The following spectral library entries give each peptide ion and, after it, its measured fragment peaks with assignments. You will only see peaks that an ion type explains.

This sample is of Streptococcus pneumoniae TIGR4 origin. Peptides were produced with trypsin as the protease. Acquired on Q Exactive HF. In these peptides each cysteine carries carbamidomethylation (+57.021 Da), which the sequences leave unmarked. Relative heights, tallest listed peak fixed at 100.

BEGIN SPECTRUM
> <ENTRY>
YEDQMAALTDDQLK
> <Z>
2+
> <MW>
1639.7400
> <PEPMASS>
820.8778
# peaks
[129.103] 7 [y1-H2O]
[130.087] 5 [y1-NH3]
[136.076] 100 [Imm-Y]
[147.113] 8 [y1]
[203.084] 4 [int(MA)]
[217.083] 4 [int(TD)]
[227.067] 12 [int(ED-H2O)]
[244.092] 43 [int(DQ)]
[245.079] 5 [int(ED)]
[256.167] 4 [int(AAL)]
[260.199] 9 [y2]
[265.118] 60 [a2]
[274.123] 5 [int(MAA)]
[293.114] 50 [b2]
[355.125] 11 [int(EDQ-H2O)]
[370.245] 8 [y3-H2O]
[371.231] 17 [y3-NH3]
[373.136] 9 [int(EDQ)]
[375.131] 10 [int(DQM)]
[388.259] 13 [y3]
[408.142] 24 [b3]
[460.164] 13 [int(TDDQ)]
[503.283] 25 [y4]
[536.193] 10 [b4]
[618.308] 18 [y5]
[667.236] 4 [b5]
[719.357] 40 [y6]
[832.438] 29 [y7]
[903.474] 39 [y8]
[974.524] 45 [y9]
[1105.562] 21 [y10]
[1216.582] 5 [y11-NH3]
[1348.627] 7 [y12]
END SPECTRUM
Estimated probability: 99%

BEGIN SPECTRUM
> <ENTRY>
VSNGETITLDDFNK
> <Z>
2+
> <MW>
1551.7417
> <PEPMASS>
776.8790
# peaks
[120.081] 18 [Imm-F]
[129.102] 39 [y1-H2O]
[147.113] 23 [y1]
[261.155] 32 [y2]
[408.227] 31 [y3]
[523.258] 48 [y4]
[638.286] 44 [y5]
[852.425] 100 [y7]
[965.511] 43 [y8]
[1066.543] 43 [y9]
END SPECTRUM
Estimated probability: 99%

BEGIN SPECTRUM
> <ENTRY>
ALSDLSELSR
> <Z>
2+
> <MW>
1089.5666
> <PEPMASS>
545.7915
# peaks
[86.097] 100 [Imm-L/I]
[157.134] 35 [a2]
[175.120] 6 [y1]
[185.128] 9 [b2]
[229.118] 6 [int(DL)]
[344.192] 8 [y6-NH3++]
[375.236] 3 [y3]
[504.275] 4 [y4]
[591.303] 11 [y5]
[704.399] 6 [y6]
[906.455] 10 [y8]
END SPECTRUM
Estimated probability: 99%